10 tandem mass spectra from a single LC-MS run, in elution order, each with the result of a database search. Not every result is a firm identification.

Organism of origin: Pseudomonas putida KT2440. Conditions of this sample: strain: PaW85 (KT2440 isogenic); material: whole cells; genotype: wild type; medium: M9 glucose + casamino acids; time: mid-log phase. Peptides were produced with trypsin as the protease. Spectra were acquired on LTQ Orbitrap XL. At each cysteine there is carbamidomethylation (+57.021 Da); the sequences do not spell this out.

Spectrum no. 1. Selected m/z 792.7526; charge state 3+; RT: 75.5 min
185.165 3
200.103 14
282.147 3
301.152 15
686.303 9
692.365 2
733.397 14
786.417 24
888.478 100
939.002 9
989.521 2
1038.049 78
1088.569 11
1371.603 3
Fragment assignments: {"733.397": "y16^2", "888.478": "y20^2", "939.002": "y21^2", "989.521": "y22^2", "1038.049": "y23^2", "692.365": "y23^3", "1088.569": "y24^2", "200.103": "b2", "301.152": "b3", "786.417": "precursor-H2O^3"}
Top hit: QATPTTPAAAPTVPGRAPAAASGASR with an M+1 precursor
ID confidence: about even, 60%
Other possibilities: anything else (about even, 40%)

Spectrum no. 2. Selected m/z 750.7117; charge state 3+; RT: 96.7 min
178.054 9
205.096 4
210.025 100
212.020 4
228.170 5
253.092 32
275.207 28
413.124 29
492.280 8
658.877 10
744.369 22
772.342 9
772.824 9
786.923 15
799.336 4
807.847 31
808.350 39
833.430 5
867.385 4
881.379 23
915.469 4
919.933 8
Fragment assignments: {"275.207": "y2", "833.430": "y14^2", "205.096": "b2", "807.847": "b14^2", "881.379": "b15^2", "799.336": "b14-NH3^2", "744.369": "precursor-NH3^3", "808.350": "b14^2 13C"}
Top hit: FGNTYHLTHNENDAFIVKK with an M+2 precursor
ID confidence: highly likely, 90%
Other possibilities: -
Calculated monoisotopic mass: 2247.1073 Da
Share of listed intensity explained: 39%
From protein: Uncharacterized protein (PP_1788, Q88LY8)

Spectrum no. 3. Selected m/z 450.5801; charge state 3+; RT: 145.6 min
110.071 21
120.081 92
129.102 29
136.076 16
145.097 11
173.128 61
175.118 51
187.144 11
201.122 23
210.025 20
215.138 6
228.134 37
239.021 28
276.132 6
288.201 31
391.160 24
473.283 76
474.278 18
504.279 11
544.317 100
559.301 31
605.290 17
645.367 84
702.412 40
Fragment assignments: {"175.118": "y1", "288.201": "y2", "473.283": "y4", "544.317": "y5", "645.367": "y6", "215.138": "b2", "605.290": "b5", "187.144": "a2", "173.128": "int(VT-CO)", "201.122": "int(VT)", "276.132": "int(FQ)", "391.160": "int(FQD)", "120.081": "F immonium"}
Top hit: ITFQDVTAGQLR with an M+1 precursor
ID confidence: almost certain, 99%
Other possibilities: -
Calculated monoisotopic mass: 1347.7147 Da
Share of listed intensity explained: 69%
From protein: Histidine kinase (PP_4910, Q88DB7)

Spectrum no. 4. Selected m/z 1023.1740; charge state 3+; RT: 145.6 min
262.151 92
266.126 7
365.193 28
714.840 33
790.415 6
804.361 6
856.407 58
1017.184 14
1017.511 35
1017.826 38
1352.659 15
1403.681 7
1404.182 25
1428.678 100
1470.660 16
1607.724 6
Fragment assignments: {"262.151": "y2", "1470.660": "y13", "1607.724": "y14", "804.361": "y14^2", "266.126": "b3", "365.193": "b4", "1403.681": "b26^2", "1428.678": "y26-NH3^2", "790.415": "b15-H2O^2", "1017.184": "precursor-H2O^3", "1017.511": "precursor-NH3^3"}
Top hit: HGAVLENVVLDANKHADYTDVSLTQN[Deamidated]SR
ID confidence: about even, 60%
Other possibilities: anything else (about even, 40%)

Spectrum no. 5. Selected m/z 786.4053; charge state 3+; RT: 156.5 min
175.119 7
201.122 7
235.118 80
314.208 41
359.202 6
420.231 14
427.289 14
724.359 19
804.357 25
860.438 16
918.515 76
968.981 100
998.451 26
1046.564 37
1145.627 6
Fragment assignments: {"175.119": "y1", "359.202": "y3", "804.357": "y7", "998.451": "y9", "968.981": "y17^2", "724.359": "y19^3", "420.231": "b4"}
Top hit: GKPHPLMLEEILGHCGVEPSR with an M+1 precursor
ID confidence: highly likely, 90%
Other possibilities: -
Calculated monoisotopic mass: 2355.1828 Da
Share of listed intensity explained: 42%
From protein: Hydrolase, haloacid dehalogenase-like family (PP_1907, Q88LM3)

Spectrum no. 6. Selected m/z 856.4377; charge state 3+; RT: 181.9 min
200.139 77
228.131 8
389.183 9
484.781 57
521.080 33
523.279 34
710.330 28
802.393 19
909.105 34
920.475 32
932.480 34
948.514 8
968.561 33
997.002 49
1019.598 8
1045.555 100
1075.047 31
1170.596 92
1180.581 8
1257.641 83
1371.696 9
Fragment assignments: {"948.514": "y8", "1045.555": "y9", "523.279": "y9^2", "1257.641": "y11", "997.002": "y17^2", "710.330": "b6", "920.475": "b8", "1180.581": "b10", "389.183": "int(PYQ)"}
Top hit: PTCTLHPLPYQPDPAAYFAHLR with an M+2 precursor
ID confidence: highly likely, 90%
Other possibilities: -
Calculated monoisotopic mass: 2564.2634 Da
Share of listed intensity explained: 45%
From protein: aminodeoxychorismate synthase (pabB, Q88KG1)

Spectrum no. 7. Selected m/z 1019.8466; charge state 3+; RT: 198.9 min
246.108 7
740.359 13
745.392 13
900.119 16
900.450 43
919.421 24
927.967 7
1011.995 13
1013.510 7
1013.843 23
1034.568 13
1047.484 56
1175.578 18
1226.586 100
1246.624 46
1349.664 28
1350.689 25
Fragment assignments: {"919.421": "y8", "1047.484": "y9", "1175.578": "y10", "1246.624": "y11", "1011.995": "y19^2", "1349.664": "y25^2", "246.108": "b3", "1034.568": "b10", "740.359": "b15^2", "1226.586": "b24-NH3^2", "1013.510": "precursor-H2O^3", "1013.843": "precursor-NH3^3"}
Top hit: SGTLPTHQIVGMGEAFAIAKQEMAAENVR with an M+1 precursor
ID confidence: about even, 45%
Other possibilities: SGTLPTHQIVGMGEAFAIAKQEMVAENAR with an M+1 precursor (about even, 40%)
More than one sequence is compatible with the scan.

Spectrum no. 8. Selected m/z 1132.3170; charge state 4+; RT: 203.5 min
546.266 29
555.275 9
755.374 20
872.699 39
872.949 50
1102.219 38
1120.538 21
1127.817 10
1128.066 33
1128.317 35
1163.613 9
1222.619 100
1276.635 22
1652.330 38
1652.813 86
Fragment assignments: {"755.374": "y7", "1120.538": "y10", "1276.635": "y12", "1652.330": "y30^2", "555.275": "b9^2", "1222.619": "b10", "546.266": "b9-H2O^2", "1127.817": "precursor-NH3^4", "1128.066": "precursor-NH3^4 13C", "1128.317": "precursor-NH3^4 13C2"}
Top hit: RLDANYFQTLPYLQNFNEGKGTHLETVVGVHVEPFGGYSK with an M+1 precursor
ID confidence: less likely, 30%
Other possibilities: RLDANYFQTLPYLQNFNEGKGTHLDTVIGVHVEPFGGYSK with an M+1 precursor (less likely, 10%); RLDANYFQTLPYLQN[Deamidated]FNEGKGTHLETVVGVHVEPFGGYSK (less likely, 5%); RLDANYFQTLPYLQNFN[Deamidated]EGKGTHLETVVGVHVEPFGGYSK (less likely, 5%); anything else (about even, 50%)

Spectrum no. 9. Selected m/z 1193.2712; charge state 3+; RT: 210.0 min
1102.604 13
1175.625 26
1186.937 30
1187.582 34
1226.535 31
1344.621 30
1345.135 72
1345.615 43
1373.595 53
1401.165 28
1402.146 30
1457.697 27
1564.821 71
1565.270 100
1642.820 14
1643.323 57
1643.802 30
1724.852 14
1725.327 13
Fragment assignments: {"1226.535": "y10", "1373.595": "y11", "1344.621": "y23^2", "1401.165": "y24^2", "1457.697": "y25^2", "1642.820": "y29^2", "1175.625": "b21^2", "1186.937": "precursor-NH3^3", "1345.135": "y23^2 13C", "1643.323": "y29^2 13C"}
Top hit: KYGVTLLLSSQRPSEISETIFSQCNNFVAMR with an M+2 precursor
ID confidence: about even, 60%
Other possibilities: anything else (about even, 40%)

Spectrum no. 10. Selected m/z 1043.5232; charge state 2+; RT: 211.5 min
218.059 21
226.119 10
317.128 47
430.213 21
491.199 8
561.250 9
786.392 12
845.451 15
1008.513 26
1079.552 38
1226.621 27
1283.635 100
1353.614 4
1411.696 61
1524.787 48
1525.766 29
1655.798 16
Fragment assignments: {"845.451": "y7", "1008.513": "y8", "1079.552": "y9", "1226.621": "y10", "1283.635": "y11", "1411.696": "y12", "1524.787": "y13", "1655.798": "y14", "218.059": "b2", "317.128": "b3", "430.213": "b4", "561.250": "b5"}
Top hit: GCVLMLQGFAYTQLEQAR with an M+1 precursor
ID confidence: almost certain, 99%
Other possibilities: -
Calculated monoisotopic mass: 2084.0183 Da
Share of listed intensity explained: 87%
From protein: Type III pantothenate kinase (coaX, Q88QQ0)